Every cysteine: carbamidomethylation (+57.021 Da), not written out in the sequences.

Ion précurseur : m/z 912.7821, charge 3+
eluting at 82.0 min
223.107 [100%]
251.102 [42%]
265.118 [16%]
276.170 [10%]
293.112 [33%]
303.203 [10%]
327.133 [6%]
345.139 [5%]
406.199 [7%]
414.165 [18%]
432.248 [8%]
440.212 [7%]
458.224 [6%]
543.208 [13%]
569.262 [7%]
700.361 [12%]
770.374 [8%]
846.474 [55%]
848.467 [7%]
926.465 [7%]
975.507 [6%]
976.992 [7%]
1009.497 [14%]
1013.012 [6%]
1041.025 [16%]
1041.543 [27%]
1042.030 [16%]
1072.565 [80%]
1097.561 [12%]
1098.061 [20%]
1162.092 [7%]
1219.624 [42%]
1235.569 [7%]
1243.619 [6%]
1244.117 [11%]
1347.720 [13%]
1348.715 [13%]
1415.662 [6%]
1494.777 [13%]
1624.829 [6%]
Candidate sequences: {"SYYELGASELEFKFPEPGFLEGVK": "99%"}
Calculated mass: 2735.3371 Da
Precursor error: -4.6 ppm
Explained intensity: 81%
Backbone bonds with an ion: 13 of 23
Precursor neutral mass: 2735.324 Da
Order not shown by the fragments: S1-Y2, G6-A7, S8-E11, P17-L20, G22-K24
Annotation: 303.203 -> y3; 432.248 -> y4; 846.474 -> y8; 975.507 -> y9; 1072.565 -> y10; 1219.624 -> y11; 1347.720 -> y12; 1494.777 -> y13; 976.992 -> y17(2+); 1041.025 -> y19(2+); 1097.561 -> y20(2+); 1162.092 -> y21(2+); 1243.619 -> y22(2+); 251.102 -> b2; 414.165 -> b3; 543.208 -> b4; 223.107 -> a2; 265.118 -> int YE-CO; 276.170 -> int FK; 293.112 -> int YE; 327.133 -> int YY; 345.139 -> int GASE; 569.262 -> int YYEL; 1098.061 -> y20(2+) isotope; 1244.117 -> y22(2+) isotope; 1348.715 -> y12 isotope

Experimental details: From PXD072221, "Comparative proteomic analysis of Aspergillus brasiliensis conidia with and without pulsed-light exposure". Species: Aspergillus brasiliensis CBS 101740. Recorded for this sample: strain: CBS 101740; material: conidia; treatment: untreated control; dose: 0 J/cm2. The peptides result from digestion with trypsin. The experiment used Q Exactive HF as its mass spectrometer.